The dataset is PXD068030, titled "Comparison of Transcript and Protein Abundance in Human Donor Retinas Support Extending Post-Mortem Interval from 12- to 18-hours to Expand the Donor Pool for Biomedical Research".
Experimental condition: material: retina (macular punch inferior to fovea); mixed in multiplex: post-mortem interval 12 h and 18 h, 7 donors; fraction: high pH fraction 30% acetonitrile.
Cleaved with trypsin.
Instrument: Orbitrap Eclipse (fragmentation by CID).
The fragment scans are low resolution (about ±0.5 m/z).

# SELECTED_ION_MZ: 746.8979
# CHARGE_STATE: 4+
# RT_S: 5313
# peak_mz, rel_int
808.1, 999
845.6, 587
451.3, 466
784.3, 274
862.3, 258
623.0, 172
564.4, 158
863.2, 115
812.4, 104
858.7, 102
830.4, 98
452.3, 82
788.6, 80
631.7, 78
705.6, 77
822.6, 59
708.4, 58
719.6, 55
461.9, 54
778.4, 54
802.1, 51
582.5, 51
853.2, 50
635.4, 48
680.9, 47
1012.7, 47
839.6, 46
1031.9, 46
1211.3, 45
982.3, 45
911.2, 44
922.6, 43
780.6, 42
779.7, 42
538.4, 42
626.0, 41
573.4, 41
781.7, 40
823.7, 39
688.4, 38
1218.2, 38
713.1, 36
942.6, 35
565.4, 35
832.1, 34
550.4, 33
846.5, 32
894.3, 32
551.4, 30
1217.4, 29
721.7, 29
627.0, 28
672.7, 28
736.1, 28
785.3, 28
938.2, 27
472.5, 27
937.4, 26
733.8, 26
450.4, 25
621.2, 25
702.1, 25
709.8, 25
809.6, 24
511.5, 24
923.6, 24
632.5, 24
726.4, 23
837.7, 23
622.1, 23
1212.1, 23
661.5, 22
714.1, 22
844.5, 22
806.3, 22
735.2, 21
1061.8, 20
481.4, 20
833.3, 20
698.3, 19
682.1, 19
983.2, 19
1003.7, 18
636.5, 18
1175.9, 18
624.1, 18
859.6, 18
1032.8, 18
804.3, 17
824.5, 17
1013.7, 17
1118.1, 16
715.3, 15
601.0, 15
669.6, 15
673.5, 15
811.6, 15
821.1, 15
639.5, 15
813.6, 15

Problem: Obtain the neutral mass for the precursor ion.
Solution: It comes to 2983.562 Da, via (m/z − 1.00728) × 4.

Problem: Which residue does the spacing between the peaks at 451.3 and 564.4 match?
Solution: The spacing of 113.1 matches leucine or isoleucine (L/I), whose residue mass is 113.1.

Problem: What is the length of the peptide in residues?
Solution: Length: 22 residues.

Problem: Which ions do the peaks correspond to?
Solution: y1 +K(tmtpro) at 451.3; y2 +L at 564.4; y3 +A at 635.4; y11^2 at 788.6; b6-H2O at 844.5; y12^2 or b14^2 at 862.3; y1 iso1 at 452.3; y2 iso1 at 565.4; y3 iso1 at 636.5

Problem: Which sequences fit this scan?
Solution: (tmtpro)-VNAEGSVDSVFSQVC(cam)THLDALK(tmtpro)
Probability correct: 0.99

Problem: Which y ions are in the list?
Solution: y1, y2, y3 and y11.